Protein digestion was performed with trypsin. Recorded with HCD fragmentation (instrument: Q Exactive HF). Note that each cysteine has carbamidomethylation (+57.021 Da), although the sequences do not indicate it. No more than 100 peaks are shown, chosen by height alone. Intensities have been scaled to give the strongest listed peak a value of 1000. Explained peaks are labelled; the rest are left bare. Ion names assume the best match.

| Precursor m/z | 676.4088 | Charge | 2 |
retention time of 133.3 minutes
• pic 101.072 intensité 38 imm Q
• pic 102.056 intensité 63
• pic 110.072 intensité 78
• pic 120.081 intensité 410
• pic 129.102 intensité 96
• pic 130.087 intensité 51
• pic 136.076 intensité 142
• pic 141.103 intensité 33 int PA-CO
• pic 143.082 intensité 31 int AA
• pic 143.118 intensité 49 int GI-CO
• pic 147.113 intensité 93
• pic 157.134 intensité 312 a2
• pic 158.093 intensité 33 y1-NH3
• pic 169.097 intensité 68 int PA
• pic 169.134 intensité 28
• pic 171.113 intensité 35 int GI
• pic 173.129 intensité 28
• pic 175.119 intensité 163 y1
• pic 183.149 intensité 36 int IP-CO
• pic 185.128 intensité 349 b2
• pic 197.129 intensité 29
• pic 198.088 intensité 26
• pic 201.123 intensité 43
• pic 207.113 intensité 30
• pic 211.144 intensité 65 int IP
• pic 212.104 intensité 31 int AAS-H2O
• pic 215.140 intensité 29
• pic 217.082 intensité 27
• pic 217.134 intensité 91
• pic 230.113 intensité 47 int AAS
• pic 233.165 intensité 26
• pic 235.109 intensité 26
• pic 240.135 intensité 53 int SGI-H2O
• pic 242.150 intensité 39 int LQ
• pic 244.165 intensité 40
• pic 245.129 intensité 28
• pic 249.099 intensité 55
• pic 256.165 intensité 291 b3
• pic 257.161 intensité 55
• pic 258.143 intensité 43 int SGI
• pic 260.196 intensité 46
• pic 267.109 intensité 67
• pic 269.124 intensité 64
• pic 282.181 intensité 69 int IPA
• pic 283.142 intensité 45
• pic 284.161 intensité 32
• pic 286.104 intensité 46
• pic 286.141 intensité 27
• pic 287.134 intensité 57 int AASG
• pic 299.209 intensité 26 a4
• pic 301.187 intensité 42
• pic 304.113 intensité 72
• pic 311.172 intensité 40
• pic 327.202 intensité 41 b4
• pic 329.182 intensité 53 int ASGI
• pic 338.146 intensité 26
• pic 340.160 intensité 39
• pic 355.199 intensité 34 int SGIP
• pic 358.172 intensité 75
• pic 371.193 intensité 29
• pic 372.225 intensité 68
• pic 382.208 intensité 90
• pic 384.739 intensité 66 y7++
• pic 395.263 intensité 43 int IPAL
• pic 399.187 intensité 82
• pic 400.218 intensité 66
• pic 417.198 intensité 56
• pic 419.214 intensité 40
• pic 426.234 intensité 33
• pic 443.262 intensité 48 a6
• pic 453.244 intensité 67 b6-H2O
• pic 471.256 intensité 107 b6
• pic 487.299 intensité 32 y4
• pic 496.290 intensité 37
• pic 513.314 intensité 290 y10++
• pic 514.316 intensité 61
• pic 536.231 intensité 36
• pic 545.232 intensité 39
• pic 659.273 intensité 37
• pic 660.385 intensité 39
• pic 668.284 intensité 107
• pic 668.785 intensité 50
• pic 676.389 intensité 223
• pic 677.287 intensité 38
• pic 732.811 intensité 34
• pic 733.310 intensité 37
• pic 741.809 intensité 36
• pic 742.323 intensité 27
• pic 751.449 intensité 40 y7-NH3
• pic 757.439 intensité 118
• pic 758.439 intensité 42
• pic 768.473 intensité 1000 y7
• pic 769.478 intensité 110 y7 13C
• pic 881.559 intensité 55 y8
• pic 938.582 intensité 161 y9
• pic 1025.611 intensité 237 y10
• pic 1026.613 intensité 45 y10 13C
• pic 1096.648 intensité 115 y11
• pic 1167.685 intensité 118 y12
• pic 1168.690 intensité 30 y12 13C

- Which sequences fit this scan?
  #1 AIAASGIPALLQAR (prob. 99%)

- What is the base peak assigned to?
  m/z 768.473 is assigned as y7, that is, the last 7 residues (PALLQAR), charge 1+.